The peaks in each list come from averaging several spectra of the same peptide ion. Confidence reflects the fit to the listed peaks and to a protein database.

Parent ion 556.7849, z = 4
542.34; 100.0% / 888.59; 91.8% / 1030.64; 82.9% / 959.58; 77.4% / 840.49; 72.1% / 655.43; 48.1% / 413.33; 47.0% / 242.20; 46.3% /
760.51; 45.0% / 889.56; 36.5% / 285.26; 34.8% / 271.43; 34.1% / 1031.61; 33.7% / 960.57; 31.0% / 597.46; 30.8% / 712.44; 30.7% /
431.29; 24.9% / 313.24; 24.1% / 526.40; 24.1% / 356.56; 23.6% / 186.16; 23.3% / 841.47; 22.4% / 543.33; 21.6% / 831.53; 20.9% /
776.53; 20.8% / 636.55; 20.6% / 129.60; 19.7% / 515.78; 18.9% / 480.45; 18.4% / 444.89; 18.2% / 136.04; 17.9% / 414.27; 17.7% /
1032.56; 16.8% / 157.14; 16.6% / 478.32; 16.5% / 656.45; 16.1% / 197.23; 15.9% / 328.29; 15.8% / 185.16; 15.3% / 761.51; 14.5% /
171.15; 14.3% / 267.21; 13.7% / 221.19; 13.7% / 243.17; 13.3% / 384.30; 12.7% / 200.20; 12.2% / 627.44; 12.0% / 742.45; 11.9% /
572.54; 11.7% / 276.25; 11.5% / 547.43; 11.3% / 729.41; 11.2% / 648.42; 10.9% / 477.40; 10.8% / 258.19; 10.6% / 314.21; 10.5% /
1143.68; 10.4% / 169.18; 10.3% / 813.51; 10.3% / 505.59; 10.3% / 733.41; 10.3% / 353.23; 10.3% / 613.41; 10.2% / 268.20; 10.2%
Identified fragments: y2 +EK = 276.25; y3 +H = 413.33; y4 +L = 526.40; y5 +A = 597.46; y6 +Y = 760.51; y7 +A = 831.53; y8 +G = 888.59; y8++ = 444.89; y9 +A = 959.58; y9++ = 480.45; y10 +A = 1030.64; y10++ = 515.78; y11 +I = 1143.68; y11++ = 572.54; y13++ +GA = 636.55; b2 +HM[+15.9949] = 285.26; b4 +EQ = 542.34; b5 +L = 655.43; b5++ = 328.29; b6 +G = 712.44; b7 +Q = 840.49; b8++ +L = 477.40; y7-H2O = 813.51; b2-H2O = 267.21; a5 or y13-H2O++ = 627.44; Imm-Y = 136.04; b4 13C = 543.33; b5 13C = 656.45; y6 13C = 761.51; b7 13C = 841.47; y8 13C = 889.56; y9 13C = 960.57; y10 13C = 1031.61
Peptide call: HM[+15.9949]EQLGQLGAIAAGAYALHEK, near certain, 99%
Share of listed intensity explained: 68% | Cleavages seen: 16 of 20 | Residues the ladder does not order: H1-M2, E3-Q4, G9-A10, E20-K21

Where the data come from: The sample derives from Zea mays. Fragmentation type: HCD. The fragment scans are low resolution (about ±0.5 m/z).